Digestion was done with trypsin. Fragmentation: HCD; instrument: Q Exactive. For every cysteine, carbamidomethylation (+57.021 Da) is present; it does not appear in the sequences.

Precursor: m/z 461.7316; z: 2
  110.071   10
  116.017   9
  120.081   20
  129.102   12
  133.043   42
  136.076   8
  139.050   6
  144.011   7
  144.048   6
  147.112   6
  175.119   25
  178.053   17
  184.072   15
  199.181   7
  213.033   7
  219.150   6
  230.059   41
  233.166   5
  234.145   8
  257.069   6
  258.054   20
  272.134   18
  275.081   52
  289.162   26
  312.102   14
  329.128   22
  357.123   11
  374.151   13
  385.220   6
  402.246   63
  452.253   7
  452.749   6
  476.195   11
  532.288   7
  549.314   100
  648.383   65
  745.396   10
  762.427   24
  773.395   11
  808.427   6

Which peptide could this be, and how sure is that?
CNVFINR - confident, 99%

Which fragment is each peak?
y(4): 549.314
y(5): 648.383
y(3): 402.246
b(2): 275.081
a(1): 133.043
y(2): 289.162
y(1): 175.119
y(6): 762.427
b(2)-NH3: 258.054
Imm-F: 120.081
y(2)-NH3: 272.134
b(3): 374.151
b(3)-NH3: 357.123
y(6)-NH3: 745.396
y(4)-NH3: 532.288
y(3)-NH3: 385.220
b(2)-H2O: 257.069